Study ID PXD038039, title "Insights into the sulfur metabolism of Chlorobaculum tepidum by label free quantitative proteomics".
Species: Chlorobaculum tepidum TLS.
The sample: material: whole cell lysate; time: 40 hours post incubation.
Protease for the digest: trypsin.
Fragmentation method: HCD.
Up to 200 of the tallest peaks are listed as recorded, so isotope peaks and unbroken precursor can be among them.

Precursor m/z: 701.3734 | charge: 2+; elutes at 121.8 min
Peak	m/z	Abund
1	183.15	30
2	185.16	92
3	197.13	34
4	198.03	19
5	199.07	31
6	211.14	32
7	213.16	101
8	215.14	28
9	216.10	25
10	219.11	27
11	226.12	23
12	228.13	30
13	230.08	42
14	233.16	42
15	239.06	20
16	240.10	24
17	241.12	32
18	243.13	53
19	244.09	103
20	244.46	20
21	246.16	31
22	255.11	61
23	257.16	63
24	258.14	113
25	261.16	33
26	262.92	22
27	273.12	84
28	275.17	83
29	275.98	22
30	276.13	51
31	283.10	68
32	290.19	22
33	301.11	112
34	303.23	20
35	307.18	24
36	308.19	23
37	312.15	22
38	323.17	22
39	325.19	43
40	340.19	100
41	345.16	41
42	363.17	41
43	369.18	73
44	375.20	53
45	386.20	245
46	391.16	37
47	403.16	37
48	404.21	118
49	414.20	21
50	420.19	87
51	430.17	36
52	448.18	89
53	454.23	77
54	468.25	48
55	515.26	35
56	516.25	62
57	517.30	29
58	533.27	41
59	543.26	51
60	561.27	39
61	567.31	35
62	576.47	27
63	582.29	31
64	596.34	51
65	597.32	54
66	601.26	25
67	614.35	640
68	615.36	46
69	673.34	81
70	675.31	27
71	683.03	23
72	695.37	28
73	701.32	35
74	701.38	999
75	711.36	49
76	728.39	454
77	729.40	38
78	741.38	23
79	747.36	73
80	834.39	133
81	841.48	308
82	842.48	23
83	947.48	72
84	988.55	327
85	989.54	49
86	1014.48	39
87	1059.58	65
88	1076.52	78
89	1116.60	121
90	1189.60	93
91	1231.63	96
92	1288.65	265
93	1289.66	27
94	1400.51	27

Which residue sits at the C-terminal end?
K, that is, lysine.

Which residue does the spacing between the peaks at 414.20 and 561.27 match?
The distance between the peaks is 147.07, which fits the residue mass of phenylalanine (F), 147.07.

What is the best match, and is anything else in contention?
IGN[+0.9840]GAFINPLEQK
Estimated probability: 99%
Could also be: none found

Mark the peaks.
internal PL-CO at 183.15; internal PL at 211.14; internal LE-CO at 215.14; internal AF at 219.11; internal IN at 228.13; internal GN[+0.9840]G at 230.08; internal FI-CO at 233.16; internal LE at 243.13; internal N[+0.9840]GA at 244.09; y2-H2O at 257.16; a3 at 258.14; internal FI at 261.16; y2 at 275.17; internal GAF at 276.13; internal GN[+0.9840]GA at 301.11; internal INP at 325.19; internal PLE at 340.19; internal FIN at 375.20; y3-H2O at 386.20; internal N[+0.9840]GAF at 391.16; y3 at 404.21; b5 at 414.20; internal NPLE at 454.23; internal PLEQ at 468.25; y4 at 517.30; a6 at 533.27; b6-H2O at 543.26; b6 at 561.27; y5-H2O at 596.34; y5-NH3 at 597.32; y5 at 614.35; y5 isotope at 615.36; y6-NH3 at 711.36; y6 at 728.39; y6 isotope at 729.40; y7 at 841.48; y7 isotope at 842.48; y8 at 988.55; y8 isotope at 989.54; y9 at 1059.58; y10 at 1116.60; y11 at 1231.63; y12 at 1288.65; y12 isotope at 1289.66

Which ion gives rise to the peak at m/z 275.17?
m/z 275.17 is labelled y2, which refers to the last 2 residues (QK), charge 1+.

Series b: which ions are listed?
b5 and b6.

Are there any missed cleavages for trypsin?
Zero missed sites.